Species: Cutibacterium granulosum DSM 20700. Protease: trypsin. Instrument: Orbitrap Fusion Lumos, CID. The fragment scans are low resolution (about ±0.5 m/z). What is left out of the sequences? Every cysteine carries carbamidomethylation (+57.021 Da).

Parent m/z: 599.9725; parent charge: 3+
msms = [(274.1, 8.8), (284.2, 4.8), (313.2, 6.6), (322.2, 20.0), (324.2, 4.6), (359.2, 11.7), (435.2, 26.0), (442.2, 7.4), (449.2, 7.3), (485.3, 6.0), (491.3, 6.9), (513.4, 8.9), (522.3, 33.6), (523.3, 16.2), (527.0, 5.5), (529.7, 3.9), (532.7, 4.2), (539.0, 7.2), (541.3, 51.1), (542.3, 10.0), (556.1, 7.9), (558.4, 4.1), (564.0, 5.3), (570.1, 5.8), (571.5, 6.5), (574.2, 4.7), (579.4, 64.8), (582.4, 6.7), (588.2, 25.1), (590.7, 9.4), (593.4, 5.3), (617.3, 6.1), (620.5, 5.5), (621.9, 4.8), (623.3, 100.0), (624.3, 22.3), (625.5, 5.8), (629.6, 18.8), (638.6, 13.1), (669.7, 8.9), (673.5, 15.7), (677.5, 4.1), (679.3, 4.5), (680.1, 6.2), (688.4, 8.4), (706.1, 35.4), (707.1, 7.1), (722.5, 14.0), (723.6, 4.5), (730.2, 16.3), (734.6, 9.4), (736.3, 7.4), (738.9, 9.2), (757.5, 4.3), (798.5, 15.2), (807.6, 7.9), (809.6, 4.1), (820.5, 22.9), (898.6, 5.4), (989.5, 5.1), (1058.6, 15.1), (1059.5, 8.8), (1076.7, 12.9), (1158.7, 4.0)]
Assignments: 313.2 = b3+, 322.2 = y2+, 435.2 = y3+, 442.2 = b4+, 491.3 = y9++, 513.4 = a5+, 522.3 = y4+, 539.0 = b10++, 541.3 = b5+, 542.3 = b5+ isotope, 556.1 = y10++, 579.4 = b11-H2O++, 588.2 = b11++, 623.3 = y5+, 624.3 = y5+ isotope, 629.6 = y11++, 673.5 = b13-H2O++, 688.4 = b6+, 722.5 = y6+, 723.6 = y6+ isotope, 730.2 = b14-H2O++, 734.6 = y13-H2O++, 738.9 = b14++, 798.5 = y14-H2O++, 807.6 = y14++, 809.6 = y7+, 989.5 = b9+, 1058.6 = b10-H2O+, 1059.5 = b10-H2O+ isotope, 1076.7 = b10+
Best candidate: AIQEVFEDGSVTSLFR - 99%
PTMs: none | Formula: C80H124N20O27 | Calculated mass: 1796.8945 Da | Precursor error: +0.7 ppm | Share of listed intensity explained: 68% | Bonds covered: 12 of 15 | Protein: Ribose-phosphate pyrophosphokinase (prs, U1F756) | Residues: 307-322 | Organism: Cutibacterium granulosum | Measured neutral mass: 1796.896 Da